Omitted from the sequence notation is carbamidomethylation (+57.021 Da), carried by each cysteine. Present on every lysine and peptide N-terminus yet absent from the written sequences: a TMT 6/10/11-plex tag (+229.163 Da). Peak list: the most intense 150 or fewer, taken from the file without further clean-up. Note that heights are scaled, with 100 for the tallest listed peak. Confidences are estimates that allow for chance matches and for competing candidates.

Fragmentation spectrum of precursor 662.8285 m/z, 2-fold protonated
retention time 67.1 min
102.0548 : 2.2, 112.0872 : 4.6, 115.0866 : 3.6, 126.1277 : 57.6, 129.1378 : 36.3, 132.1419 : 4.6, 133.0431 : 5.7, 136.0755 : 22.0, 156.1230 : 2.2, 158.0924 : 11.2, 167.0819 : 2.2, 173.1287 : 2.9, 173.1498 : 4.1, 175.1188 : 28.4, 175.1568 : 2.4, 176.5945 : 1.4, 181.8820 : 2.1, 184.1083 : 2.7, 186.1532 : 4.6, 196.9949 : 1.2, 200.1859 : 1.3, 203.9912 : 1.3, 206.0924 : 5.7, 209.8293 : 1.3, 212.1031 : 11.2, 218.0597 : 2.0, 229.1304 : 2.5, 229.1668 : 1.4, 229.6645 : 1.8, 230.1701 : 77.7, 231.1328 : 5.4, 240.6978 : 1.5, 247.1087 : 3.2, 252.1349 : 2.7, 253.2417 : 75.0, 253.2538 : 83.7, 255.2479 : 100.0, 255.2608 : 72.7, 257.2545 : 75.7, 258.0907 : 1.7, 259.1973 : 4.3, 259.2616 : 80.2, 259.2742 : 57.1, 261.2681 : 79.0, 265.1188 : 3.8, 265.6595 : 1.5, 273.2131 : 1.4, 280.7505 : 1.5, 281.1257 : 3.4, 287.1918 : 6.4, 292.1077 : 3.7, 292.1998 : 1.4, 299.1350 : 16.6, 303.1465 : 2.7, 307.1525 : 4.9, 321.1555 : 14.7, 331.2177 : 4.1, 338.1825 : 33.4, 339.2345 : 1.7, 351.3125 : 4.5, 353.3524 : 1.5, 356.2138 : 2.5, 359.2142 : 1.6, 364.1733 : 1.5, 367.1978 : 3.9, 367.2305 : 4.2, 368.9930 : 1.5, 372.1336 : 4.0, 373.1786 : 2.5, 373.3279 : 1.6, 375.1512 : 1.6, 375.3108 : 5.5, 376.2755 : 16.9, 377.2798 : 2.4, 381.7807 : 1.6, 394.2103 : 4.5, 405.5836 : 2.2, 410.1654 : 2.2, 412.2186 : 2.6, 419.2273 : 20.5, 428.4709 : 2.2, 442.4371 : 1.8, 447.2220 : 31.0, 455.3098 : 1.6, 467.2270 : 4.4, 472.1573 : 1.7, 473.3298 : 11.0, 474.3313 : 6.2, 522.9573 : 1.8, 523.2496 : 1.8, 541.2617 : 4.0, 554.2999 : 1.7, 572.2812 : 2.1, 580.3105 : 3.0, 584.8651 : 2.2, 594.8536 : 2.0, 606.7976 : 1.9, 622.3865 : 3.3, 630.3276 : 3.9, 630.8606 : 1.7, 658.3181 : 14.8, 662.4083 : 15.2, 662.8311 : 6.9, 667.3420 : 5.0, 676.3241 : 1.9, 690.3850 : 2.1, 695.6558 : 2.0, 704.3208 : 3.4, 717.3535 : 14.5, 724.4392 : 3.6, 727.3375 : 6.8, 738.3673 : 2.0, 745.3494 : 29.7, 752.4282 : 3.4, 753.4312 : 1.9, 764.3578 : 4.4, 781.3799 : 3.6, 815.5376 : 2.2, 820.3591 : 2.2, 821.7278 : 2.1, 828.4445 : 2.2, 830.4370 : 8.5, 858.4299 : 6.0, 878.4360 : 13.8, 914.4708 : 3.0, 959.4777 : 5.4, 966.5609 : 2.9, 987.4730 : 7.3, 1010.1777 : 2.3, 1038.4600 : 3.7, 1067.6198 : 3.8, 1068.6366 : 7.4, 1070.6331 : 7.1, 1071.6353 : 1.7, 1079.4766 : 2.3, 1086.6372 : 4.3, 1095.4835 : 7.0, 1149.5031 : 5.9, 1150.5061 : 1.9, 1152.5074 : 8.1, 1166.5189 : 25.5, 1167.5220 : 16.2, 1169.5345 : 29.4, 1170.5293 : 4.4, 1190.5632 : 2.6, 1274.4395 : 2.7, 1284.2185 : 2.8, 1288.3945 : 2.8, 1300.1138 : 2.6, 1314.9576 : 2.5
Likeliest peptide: GCPNSLEYR
Chance of being right: 99%
Formula: C53[13C]4H90N15[15N]O18S
Calculated monoisotopic mass: 1323.6444 Da
Precursor error: -1.5 ppm
Bonds covered: 8 of 8
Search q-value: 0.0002
Protein match: Inorganic pyrophosphatase (MGAL_10B029702, A0A8B6HD25)
Location: 57-65
Organism: Mytilus galloprovincialis
Order not fixed by the main ion series: none
Fragment matches: {"102.05": "Imm-E", "112.09": "Imm-R-NH3", "126.13": "reporter", "129.14": "reporter", "133.04": "Imm-C(cam)", "136.08": "Imm-Y", "158.09": "y1-NH3", "175.12": "y1", "230.17": "cleaved tag", "259.20": "a1", "281.13": "int PNS-H2O", "287.19": "b1", "299.14": "int PNS", "321.16": "y2-NH3", "338.18": "y2", "372.13": "int CPN", "412.22": "int PNSL", "419.23": "a2", "447.22": "b2", "467.23": "y3", "541.26": "int PNSLE", "580.31": "y4", "658.32": "b4", "662.83": "p 2+", "667.34": "y5", "704.32": "int PNSLEY", "717.35": "a5", "727.34": "b5-H2O", "745.35": "b5", "764.36": "y6-NH3", "781.38": "y6", "830.44": "a6", "858.43": "b6", "878.44": "y7", "959.48": "a7", "987.47": "b7", "1038.46": "y8"}

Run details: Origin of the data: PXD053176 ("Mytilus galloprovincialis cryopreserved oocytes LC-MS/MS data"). The sample analysed here came from Mytilus galloprovincialis. Sample conditions: material: oocytes; multiplexed conditions: seawater control, DMSO 1.5 M, ethylene glycol 1.5 M, each cryoprotectant with flash freezing or monitored slow freezing; fraction: 3. Protease: trypsin. For these measurements the instrument was LTQ Orbitrap Elite.